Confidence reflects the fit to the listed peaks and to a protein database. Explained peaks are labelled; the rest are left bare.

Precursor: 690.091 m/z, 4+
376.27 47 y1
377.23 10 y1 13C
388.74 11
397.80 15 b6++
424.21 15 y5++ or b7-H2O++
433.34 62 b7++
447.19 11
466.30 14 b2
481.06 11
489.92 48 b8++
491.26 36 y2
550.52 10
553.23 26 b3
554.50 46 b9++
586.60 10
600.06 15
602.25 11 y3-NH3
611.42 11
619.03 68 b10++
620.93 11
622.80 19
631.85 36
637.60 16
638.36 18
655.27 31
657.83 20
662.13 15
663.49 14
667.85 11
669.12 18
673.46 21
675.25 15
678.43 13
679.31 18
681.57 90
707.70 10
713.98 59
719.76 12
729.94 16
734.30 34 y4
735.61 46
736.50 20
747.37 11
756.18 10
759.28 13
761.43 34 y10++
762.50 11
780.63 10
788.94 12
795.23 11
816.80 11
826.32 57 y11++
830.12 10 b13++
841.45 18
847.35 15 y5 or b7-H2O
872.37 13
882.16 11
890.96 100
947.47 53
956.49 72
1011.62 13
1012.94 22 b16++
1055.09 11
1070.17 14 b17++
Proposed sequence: [TMT6plex]-VHSPSGALEEC[Carbamidomethyl]YVTEIDQDK[TMT6plex] with a sodium ion in place of a proton (+21.982 Da); the site is not settled (prob. 90%)
Protein match: Filamin-A (FLNA, P21333)
Position in protein: 2368-2387
Neutral mass: 2756.335 Da

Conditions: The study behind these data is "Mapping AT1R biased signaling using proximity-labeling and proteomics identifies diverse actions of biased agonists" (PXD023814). The origin of the sample is Homo sapiens. The sample: material: cells (streptavidin-enriched proximity-labeled proteins); genotype: doxycycline-inducible AT1R-APEX overexpression; extract: biotin-streptavidin enrichment; method: TMT multiplexed labeling, Orbitrap. Protease: trypsin. MS/MS fragmentation: CID. Low-resolution MS/MS; allow 0.5 m/z on fragment masses.